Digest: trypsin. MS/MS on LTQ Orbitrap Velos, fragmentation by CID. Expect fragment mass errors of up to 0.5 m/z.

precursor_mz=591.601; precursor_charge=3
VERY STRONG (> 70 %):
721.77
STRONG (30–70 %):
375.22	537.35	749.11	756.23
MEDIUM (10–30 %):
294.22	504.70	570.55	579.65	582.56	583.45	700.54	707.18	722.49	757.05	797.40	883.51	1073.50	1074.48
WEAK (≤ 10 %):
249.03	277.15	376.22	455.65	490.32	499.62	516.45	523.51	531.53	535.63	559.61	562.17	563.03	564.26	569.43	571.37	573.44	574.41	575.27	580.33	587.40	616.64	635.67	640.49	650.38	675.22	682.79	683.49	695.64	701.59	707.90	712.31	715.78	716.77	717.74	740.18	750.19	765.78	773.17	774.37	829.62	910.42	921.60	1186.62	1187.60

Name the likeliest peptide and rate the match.
LYPEFM(+15.99)M(+15.99)ELPDAER
ID confidence: high
Not ruled out: n/a

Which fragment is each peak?
y3 +AER (375.22); y4 +D (490.32); y5 +P (587.40); y5^2 (294.22); y9^2 (562.17); y12^2 +PEF (749.11); b2 +LY (277.15); b5 +PEF (650.38); b6 +M(+15.99) (797.40); b8 +M(+15.99)E (1073.50); b8^2 (537.35); b9 +L (1186.62); y11^2 or y6 (700.54); y3+i (376.22); b8+i (1074.48); b9+i (1187.60)

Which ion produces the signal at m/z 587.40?
m/z 587.40 is due to y5, that is, the last 5 residues (PDAER), charge 1+.

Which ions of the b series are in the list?
b2, b5, b6, b8 and b9.

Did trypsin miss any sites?
Zero missed sites.